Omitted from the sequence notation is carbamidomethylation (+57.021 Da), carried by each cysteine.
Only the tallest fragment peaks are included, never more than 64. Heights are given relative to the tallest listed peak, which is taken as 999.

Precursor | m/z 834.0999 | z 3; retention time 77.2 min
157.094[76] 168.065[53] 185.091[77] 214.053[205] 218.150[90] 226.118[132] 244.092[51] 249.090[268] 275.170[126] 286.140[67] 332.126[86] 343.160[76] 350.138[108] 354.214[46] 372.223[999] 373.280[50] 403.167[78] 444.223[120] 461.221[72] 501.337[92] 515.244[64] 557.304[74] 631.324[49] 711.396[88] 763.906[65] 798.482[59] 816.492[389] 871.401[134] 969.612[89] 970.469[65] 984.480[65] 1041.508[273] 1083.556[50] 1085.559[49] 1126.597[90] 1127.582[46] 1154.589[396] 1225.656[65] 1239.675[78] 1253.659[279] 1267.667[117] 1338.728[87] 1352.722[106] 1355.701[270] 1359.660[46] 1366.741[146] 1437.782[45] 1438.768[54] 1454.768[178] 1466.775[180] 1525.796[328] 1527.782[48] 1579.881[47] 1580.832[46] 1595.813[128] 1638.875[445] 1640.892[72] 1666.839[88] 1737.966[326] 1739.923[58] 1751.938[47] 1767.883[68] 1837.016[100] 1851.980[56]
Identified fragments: 218.150 = y2 +AK | 275.170 = y3 +G | 372.223 = y4 +P | 711.396 = y7 +PEI | 1085.559 = y10 +PNY | 1355.701 = y13 +GGR | 1454.768 = y14 +V | 1525.796 = y15 +A | 1638.875 = y16 +I | 1737.966 = y17 +V | 1837.016 = y18 +V | 1126.597 = y22²⁺ | 249.090 = b2 +TM(+15.99) | 350.138 = b3 +T | 354.214 = y4-H2O | 185.091 = b2-CH4SO | 286.140 = b3-CH4SO | 332.126 = b3-H2O | 403.167 = b4-H2O | 1127.582 = b11-H2O | 226.118 = int(PGA) | 244.092 = int(EN) | 343.160 = int(ENV)
Suggested sequence: TM(+15.99)TAENVVIAVGGRPNYPEIPGAK
Est. probability: 99%
Mods: oxidation on M2
Calculated monoisotopic mass: 2499.2792 Da
Error: -0.5 ppm
Share of listed intensity explained: 49%
Precursor neutral mass: 2499.278 Da
Residues the ladder does not order: T1-M2, A4-N6, G12-R14, P15-Y17, P18-I20, A23-K24

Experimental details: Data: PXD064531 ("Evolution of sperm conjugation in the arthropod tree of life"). Sample conditions: organism: Cuerna striata; material: spermatostyles (pooled from several males); extract: SDS-PAGE gel slice, in-gel tryptic digest; fraction: gel slice 2. Cleavage enzyme: trypsin. The peptides were measured on Orbitrap Fusion Lumos.